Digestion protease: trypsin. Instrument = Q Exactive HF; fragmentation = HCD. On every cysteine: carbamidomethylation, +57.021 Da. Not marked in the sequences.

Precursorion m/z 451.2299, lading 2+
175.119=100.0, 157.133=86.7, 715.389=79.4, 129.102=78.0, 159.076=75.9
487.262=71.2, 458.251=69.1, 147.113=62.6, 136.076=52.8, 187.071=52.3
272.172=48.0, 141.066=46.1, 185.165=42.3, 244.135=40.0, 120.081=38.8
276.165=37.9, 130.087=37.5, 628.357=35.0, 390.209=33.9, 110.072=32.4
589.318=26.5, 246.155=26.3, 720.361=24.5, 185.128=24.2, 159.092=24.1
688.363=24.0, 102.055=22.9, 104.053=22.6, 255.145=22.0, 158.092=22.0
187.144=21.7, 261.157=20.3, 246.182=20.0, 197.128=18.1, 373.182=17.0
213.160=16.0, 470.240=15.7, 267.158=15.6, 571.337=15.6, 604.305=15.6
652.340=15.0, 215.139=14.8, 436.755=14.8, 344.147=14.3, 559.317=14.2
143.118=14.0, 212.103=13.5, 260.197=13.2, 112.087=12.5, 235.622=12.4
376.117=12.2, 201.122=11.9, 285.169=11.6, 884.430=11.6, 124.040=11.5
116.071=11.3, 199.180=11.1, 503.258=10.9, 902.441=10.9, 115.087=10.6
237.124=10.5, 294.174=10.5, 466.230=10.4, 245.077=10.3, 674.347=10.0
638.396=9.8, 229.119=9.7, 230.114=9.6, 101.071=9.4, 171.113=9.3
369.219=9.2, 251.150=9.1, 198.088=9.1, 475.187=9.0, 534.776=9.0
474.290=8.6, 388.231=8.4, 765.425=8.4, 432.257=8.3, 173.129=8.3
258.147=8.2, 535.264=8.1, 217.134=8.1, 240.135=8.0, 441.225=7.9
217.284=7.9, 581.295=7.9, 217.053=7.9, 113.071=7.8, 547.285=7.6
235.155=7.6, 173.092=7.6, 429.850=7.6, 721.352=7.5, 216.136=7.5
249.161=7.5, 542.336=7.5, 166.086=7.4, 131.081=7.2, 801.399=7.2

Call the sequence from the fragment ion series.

For the precursor at m/z 451.2299 in charge state 2+, the neutral mass is 900.445 Da.

For the y series, read from the C-terminus and start from water plus a proton (19.018):
y1 175.119: +156.101 = R
y2 272.172: +97.053 = P
y3 458.251: +186.079 = W
y4 571.337: +113.086 = L/I
y5 628.357: +57.020 = G
y6 715.389: +87.032 = S
Subtracting the last y ion from MH+: 186.06 = a gap that could be W, or A + D, or E + G

Result: {186.06}SGLWPR, incomplete where a mass is shown. I and L are not distinguished.

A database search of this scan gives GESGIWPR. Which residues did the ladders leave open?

GE weighs 186.064, for the gap of 186.06.
The whole peptide comes to 900.445 Da, against 900.445 measured.

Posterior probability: 99%
Peaks accounted for: y1 (175.119), y6 (715.389), a2 (159.076), y3 (458.251), b2 (187.071), y2 (272.172), y5 (628.357), immonium W (159.092), immonium E (102.055), y2-17 (255.145), y1-17 (158.092), y4 (571.337), immonium R-17 (112.087), int SGI (258.147), int SGI-18 (240.135), y3-17 (441.225)